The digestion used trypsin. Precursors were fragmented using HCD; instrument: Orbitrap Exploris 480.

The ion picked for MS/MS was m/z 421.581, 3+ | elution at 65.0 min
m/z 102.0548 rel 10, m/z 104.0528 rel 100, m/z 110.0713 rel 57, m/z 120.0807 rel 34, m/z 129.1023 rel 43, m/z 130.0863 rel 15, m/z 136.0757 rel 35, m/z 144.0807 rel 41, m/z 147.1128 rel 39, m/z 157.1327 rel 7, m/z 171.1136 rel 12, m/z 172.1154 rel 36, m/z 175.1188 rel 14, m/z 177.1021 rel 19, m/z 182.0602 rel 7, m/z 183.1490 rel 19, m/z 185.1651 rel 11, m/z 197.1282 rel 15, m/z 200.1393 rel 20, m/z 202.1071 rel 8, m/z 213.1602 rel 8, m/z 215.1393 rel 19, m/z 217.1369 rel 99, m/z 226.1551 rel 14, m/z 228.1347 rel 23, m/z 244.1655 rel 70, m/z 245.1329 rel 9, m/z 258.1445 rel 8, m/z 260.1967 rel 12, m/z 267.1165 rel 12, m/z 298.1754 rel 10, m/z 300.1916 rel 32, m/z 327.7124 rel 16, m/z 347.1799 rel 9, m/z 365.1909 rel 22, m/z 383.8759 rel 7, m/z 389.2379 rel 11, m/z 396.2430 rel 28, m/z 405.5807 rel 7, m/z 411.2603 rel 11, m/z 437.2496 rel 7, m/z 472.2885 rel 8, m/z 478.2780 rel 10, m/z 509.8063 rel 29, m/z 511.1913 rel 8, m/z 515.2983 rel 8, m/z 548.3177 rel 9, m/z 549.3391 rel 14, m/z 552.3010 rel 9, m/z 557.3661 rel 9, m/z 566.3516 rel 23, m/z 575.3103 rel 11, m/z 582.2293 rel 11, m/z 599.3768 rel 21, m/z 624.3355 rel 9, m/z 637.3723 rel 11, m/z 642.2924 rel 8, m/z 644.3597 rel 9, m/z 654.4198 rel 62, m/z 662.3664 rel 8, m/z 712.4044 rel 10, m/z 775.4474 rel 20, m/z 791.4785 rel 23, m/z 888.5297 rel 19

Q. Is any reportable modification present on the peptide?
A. No, nothing to report.

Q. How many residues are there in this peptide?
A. 11 residues in total.

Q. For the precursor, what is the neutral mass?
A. 1261.721 Da. Working: subtract the proton mass 1.00728 from the m/z, then multiply by 3.

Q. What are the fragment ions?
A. Imm-M (104.0528), Imm-H (110.0713), y1-18 (129.1023), y1-17 (130.0863), y1 (147.1128), IN-28 internal (200.1393), a2 (217.1369), y2-18 (226.1551), IN internal (228.1347), y2 (244.1655), b2 (245.1329), PSL internal (298.1754), y6(2+) (327.7124), NIH internal (365.1909), y7(2+) (396.2430), PSLL internal (411.2603), INIH internal (478.2780), y9(2+) (509.8063), y5 (557.3661), y10(2+) (566.3516), y6 (654.4198), y7 (791.4785)

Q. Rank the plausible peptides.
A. MINIHPSLLPK
Match probability: 99%
Competing matches: none in contention

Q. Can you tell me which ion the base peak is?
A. The signal at m/z 104.0528 is annotated Imm-M: the immonium ion of methionine.